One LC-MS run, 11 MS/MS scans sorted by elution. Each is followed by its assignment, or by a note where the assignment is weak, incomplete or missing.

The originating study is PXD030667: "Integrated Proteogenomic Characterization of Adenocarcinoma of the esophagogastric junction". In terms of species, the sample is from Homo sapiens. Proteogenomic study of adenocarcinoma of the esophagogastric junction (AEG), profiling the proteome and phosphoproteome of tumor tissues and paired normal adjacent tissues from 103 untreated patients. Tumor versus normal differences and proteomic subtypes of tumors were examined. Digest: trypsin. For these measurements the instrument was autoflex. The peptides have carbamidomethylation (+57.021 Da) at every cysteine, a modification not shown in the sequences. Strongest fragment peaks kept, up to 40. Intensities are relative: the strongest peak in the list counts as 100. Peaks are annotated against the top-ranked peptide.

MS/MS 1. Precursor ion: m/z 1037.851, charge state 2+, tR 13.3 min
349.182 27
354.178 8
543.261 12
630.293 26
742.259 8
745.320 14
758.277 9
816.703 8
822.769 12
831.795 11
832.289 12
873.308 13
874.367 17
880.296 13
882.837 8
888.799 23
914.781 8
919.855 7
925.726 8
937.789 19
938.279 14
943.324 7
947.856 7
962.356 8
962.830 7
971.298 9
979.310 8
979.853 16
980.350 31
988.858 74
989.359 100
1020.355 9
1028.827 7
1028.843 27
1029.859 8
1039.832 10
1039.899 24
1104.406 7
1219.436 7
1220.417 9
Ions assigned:
349.182  y3 +SSR
543.261  y5 +GH
630.293  y6 +S
745.320  y7 +D
874.367  y8 +E
1104.406  y10 +DD
1219.436  y11 +D
822.769  y14^2 +S(+79.97)EE
880.296  y15^2 +D
937.789  y16^2 +D
971.298  b8
888.799  y16-H3PO4^2
758.277  b7-H3PO4
873.308  b8-H3PO4
988.858  prec-H3PO4^2
1028.843  prec-H2O^2
989.359  prec-H3PO4^2 isotope
Match: SLDDS(+79.97)EEDDDEDSGHSSR
Estimated confidence: very high, 98%
Runners-up: -
Matched intensity: 63% | Taxon: Homo sapiens | Order not shown by the fragments: S1-L2, S5-E7, G14-H15, S16-R18

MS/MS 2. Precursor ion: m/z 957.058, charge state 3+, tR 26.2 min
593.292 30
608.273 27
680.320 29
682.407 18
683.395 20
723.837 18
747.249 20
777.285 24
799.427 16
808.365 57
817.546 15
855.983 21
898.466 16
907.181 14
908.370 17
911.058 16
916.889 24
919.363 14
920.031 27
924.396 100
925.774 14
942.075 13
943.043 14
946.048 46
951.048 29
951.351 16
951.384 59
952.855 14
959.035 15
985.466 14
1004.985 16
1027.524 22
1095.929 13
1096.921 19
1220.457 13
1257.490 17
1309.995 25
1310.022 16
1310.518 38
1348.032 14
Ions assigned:
682.407  y6
898.466  y8 +TD
1027.524  y9 +E
593.292  y11^2 +GT
680.320  y13^2 +SS
723.837  y14^2 +S
908.370  y17^2 +S(+79.97)DS
1095.929  y20^2 +EMD
1310.022  y24^2
919.363  y25^3 +H
608.273  b5
808.365  b7 +AE
1348.032  b25^2
916.889  y18-H3PO4^2
747.249  b13-NH3^2
924.396  prec-H3PO4^3
951.048  prec-H2O^3
951.384  prec-NH3^3
1310.518  y24^2 isotope
Match: LHNENAEMDS(+79.97)DSSSSGTETDLHGSLR
Estimated confidence: very low, 35%
Runners-up: LHNENAEMDSDS(+79.97)SSSGTETDLHGSLR (very low, 20%); LHNENAEMDSDSS(+79.97)SSGTETDLHGSLR (very low, 15%); LHNENAEMDSDSSSS(+79.97)GTETDLHGSLR (very low, 10%)
Positional isomers that this scan does not fully resolve.
Taxon: Homo sapiens

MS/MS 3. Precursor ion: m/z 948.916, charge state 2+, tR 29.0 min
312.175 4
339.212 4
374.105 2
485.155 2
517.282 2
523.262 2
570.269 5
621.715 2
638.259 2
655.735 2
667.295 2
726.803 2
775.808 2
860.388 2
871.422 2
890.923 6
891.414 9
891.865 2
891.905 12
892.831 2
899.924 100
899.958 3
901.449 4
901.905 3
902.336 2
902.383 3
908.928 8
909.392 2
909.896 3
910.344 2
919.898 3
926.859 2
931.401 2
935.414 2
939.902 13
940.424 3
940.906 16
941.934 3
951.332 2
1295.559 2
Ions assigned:
312.175  y2 +HR
570.269  y4 +EE
638.259  b5
339.212  b3-H3PO4
899.924  prec-H3PO4^2
939.902  prec-H2O^2
Match: RLS(+79.97)NSSLCSIEEEHR
Estimated confidence: low, 50%
Runners-up: RLSNS(+79.97)SLCSIEEEHR (very low, 20%); RLSNSSLCS(+79.97)IEEEHR (very low, 10%); RLSNSS(+79.97)LCSIEEEHR (very low, 5%)
Positional isomers that this scan does not fully resolve.
Taxon: Homo sapiens

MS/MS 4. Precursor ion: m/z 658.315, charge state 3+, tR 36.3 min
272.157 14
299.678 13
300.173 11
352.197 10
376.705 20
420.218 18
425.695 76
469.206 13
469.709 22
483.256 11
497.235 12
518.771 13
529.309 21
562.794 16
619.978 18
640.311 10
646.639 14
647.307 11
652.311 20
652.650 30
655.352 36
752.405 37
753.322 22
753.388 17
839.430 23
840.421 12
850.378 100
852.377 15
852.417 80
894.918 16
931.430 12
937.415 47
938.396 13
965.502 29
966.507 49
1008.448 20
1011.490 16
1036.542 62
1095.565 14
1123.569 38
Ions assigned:
937.415  y7
469.206  y7^2
1008.448  y8 +A
852.417  b8
965.502  b9 +L
483.256  b9^2
1036.542  b10 +A
518.771  b10^2
652.311  prec-H2O^3
652.650  prec-NH3^3
Match: GIASGM(+15.99)RYLAEM(+15.99)SYVHR
Estimated confidence: low, 60%
Runners-up: -

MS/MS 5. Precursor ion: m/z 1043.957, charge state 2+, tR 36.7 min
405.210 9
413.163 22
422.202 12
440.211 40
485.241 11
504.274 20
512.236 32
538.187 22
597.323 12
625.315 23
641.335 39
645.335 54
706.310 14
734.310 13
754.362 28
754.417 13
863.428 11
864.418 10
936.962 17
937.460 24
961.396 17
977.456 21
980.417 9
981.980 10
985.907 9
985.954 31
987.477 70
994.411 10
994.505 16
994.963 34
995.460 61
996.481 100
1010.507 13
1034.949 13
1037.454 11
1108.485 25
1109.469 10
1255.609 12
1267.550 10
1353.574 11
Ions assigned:
645.335  y5
1108.485  y9
1353.574  y12 +SGT
538.187  b5
734.310  b7 +PV
994.411  y8-NH3
1010.507  y9-H3PO4
1255.609  y12-H3PO4
440.211  b5-H3PO4
961.396  b10-H2O
706.310  a7
994.963  prec-H3PO4^2
1034.949  prec-H2O^2
995.460  prec-H3PO4^2 isotope
Match: T(+79.97)PASTPVSGTPQAS(+79.97)PMIER
Estimated confidence: very low, 25%
Runners-up: TPAS(+79.97)TPVSGTPQAS(+79.97)PMIER (very low, 20%); TPAST(+79.97)PVSGTPQAS(+79.97)PMIER (very low, 15%)
Positional isomers that this scan does not fully resolve.

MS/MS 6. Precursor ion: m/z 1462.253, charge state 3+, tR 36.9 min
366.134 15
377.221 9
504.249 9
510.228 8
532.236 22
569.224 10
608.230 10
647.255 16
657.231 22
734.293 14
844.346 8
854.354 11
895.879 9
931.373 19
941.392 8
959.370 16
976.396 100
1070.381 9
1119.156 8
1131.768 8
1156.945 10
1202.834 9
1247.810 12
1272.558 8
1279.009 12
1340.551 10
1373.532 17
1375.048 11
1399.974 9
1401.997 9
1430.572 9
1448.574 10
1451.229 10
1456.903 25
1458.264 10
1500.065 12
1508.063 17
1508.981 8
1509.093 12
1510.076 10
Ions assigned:
510.228  y4
854.354  y7 +SQE
1156.945  y19^2
1508.063  y25^2
532.236  b5
647.255  b6 +D
734.293  b7 +S
976.396  b9 +QN
1070.381  y18-NH3^2
844.346  b8-H2O
959.370  b9-NH3
Match: (-17.03)-QSGLYDSQNPPTVNNCAQDRES(+79.97)PDGSYTEEQSQESEM(+15.99)K
Estimated confidence: very low, 30%
Runners-up: (-17.03)-QSGLYDSQNPPTVNNCAQDRESPDGSY(+79.97)TEEQSQESEM(+15.99)K (very low, 15%); (-17.03)-QSGLYDSQNPPTVNNCAQDRESPDGS(+79.97)YTEEQSQESEM(+15.99)K (very low, 10%)
Positional isomers that this scan does not fully resolve.

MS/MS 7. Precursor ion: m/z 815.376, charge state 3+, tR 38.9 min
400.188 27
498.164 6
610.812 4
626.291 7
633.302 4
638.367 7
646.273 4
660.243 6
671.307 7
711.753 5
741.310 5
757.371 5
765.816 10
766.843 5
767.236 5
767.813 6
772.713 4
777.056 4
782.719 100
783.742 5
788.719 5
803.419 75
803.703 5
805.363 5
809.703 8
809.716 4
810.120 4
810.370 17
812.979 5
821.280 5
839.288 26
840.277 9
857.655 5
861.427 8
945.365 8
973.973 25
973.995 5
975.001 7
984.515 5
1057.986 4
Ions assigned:
638.367  y5
803.419  y13^2
973.973  y16^2 +PED
498.164  b4
839.288  b7 +PED
400.188  b4-H3PO4
626.291  b6-H3PO4
741.310  b7-H3PO4
821.280  b7-H2O
660.243  b11-NH3^2
782.719  prec-H3PO4^3
809.703  prec-NH3^3
Match: RSSS(+79.97)PEDPERDEEVLNHVLR
Estimated confidence: low, 50%
Runners-up: -

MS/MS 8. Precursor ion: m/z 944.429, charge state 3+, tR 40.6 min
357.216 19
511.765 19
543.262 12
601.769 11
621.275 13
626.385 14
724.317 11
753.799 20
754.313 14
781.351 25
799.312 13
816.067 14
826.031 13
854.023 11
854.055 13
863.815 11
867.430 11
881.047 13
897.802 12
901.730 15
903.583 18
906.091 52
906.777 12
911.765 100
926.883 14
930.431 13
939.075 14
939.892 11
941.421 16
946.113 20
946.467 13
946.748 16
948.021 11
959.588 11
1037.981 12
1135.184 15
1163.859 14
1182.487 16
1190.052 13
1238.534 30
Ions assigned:
724.317  y6
781.351  y7 +G
511.765  y9^2 +LK
753.799  y13^2
926.883  y17^2
357.216  b4
911.765  prec-H3PO4^3
Match: GSVILDSGHLSTASSS(+79.97)DDLKGEEGSFR
Estimated confidence: very low, 15%
Runners-up: GSVILDSGHLSTASS(+79.97)SDDLKGEEGSFR (very low, 15%); GSVILDSGHLSTAS(+79.97)SSDDLKGEEGSFR (very low, 10%); GSVILDSGHLS(+79.97)TASSSDDLKGEEGSFR (very low, 10%)
Positional isomers that this scan does not fully resolve.

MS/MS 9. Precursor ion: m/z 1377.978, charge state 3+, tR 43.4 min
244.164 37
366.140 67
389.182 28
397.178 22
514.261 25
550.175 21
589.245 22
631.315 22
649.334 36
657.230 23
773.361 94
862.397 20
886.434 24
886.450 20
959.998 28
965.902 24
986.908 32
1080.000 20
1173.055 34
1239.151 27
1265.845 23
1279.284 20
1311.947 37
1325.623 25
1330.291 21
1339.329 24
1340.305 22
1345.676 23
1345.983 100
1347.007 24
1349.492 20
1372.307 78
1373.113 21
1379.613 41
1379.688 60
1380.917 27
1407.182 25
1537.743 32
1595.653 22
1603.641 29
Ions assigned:
244.164  y2 +PK
773.361  y7
886.450  y8 +I
1345.676  y13
1173.055  y22^2
649.334  b6
631.315  b6-H2O
1372.307  prec-NH3^3
Match: VTPDHVQNTATLEITS(+79.97)PTTESPHSYTSTAVIPNCGTPK
Estimated confidence: very low, 30%
Runners-up: VTPDHVQNTAT(+79.97)LEITSPTTESPHSYTSTAVIPNCGTPK (very low, 10%); VTPDHVQNT(+79.97)ATLEITSPTTESPHSYTSTAVIPNCGTPK (very low, 5%)
Positional isomers that this scan does not fully resolve.

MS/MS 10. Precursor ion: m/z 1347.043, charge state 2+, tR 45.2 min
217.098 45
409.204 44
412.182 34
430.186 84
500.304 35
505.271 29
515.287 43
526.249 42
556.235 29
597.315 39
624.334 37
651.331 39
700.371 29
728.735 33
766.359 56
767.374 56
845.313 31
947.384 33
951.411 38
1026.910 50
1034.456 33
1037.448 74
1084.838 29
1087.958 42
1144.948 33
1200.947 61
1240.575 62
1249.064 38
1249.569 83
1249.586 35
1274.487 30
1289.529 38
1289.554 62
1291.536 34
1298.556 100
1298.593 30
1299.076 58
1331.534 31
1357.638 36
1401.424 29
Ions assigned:
409.204  y3 +DFK
651.331  y5 +EI
766.359  y6 +D
845.313  y13^2
430.186  b4
505.271  y4-NH3
1037.448  y9-H3PO4
1026.910  y17-H3PO4^2
412.182  b4-H2O
526.249  b5-NH3
624.334  b6-H2O
Match: NTVDLVTTCHIHS(+79.97)SS(+79.97)DDEIDFK
Estimated confidence: low, 40%
Runners-up: NTVDLVTTCHIHS(+79.97)S(+79.97)SDDEIDFK (low, 40%)
Positional isomers that this scan does not fully resolve.

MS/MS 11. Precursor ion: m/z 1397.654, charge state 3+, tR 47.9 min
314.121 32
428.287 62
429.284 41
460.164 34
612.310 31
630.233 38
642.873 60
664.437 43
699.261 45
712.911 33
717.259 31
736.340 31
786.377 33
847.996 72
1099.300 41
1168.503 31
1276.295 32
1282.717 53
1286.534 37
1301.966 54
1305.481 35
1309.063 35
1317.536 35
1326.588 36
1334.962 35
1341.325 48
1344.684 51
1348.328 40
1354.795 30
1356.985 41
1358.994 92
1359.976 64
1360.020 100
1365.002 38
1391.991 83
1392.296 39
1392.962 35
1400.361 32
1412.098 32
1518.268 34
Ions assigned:
428.287  y4
1282.717  y12
712.911  y14^2 +AA
460.164  b5-H3PO4
1365.002  prec-H3PO4^3
1391.991  prec-NH3^3
Match: S(+79.97)SDTSSTSPLNSSASQEELHQDEGLVAAPIVSNSEKPIAK
Estimated confidence: very low, 20%
Runners-up: SSDTSSTS(+79.97)PLNSSASQEELHQDEGLVAAPIVSNSEKPIAK (very low, 15%); SSDTS(+79.97)STSPLNSSASQEELHQDEGLVAAPIVSNSEKPIAK (very low, 5%)
Positional isomers that this scan does not fully resolve.